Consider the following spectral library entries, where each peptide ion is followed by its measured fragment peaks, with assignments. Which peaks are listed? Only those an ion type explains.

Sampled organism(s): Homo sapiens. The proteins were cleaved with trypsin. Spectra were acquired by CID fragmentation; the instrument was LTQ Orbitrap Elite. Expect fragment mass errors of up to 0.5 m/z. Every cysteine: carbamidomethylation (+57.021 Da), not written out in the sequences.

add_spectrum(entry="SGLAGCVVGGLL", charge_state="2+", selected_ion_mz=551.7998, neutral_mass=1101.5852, masses=[245.35, 258.17, 329.26, 359.20, 368.40, 386.25, 458.28, 528.24, 542.64, 645.37, 717.46, 726.56, 744.44, 774.50, 801.47, 858.45], heights=[66, 103, 99, 451, 76, 119, 349, 151, 352, 380, 331, 76, 999, 376, 106, 375], assignment=["y2", "b3", "b4", "y4", "b5-H2O", "b5", "y5", "b6-H2O", "prec-H2O++", "b7", "y7", "b8-H2O", "b8", "y8", "b9", "b10"])
Estimated confidence: 99%